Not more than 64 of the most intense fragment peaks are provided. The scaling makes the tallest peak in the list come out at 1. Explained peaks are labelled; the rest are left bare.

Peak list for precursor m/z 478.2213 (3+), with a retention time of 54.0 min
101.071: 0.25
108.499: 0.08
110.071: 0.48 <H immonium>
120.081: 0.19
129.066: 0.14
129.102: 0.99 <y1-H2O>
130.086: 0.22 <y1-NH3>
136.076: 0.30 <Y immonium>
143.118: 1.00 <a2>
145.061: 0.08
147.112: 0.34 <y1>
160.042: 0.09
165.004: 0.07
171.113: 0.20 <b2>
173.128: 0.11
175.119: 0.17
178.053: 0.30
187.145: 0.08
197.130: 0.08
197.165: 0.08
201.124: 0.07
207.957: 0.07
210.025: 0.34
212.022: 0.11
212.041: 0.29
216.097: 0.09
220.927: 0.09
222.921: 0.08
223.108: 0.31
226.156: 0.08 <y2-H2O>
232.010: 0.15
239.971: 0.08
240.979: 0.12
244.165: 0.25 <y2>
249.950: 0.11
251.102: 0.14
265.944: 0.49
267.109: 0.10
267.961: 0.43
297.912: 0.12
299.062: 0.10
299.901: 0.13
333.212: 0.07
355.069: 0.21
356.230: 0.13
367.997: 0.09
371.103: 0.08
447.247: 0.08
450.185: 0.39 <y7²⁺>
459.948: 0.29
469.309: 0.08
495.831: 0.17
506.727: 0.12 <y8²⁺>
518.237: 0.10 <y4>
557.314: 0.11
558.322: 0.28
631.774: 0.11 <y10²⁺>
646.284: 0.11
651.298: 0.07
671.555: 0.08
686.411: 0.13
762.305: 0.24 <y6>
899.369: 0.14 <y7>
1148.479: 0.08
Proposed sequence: GLSYLHEDC(+57.02)NPK (0.99)
Mods: carbamidomethylation on C9 | Calculated monoisotopic mass: 1431.6453 Da | Backbone bonds with an ion: 7 of 11 | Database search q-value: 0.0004 | Neutral mass: 1431.642 Da

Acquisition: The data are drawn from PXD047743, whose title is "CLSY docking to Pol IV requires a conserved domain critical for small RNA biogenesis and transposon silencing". Sample from Arabidopsis thaliana. The sample: material: flowers, immunoprecipitated. Digestion was done with trypsin. Data were collected on Q Exactive.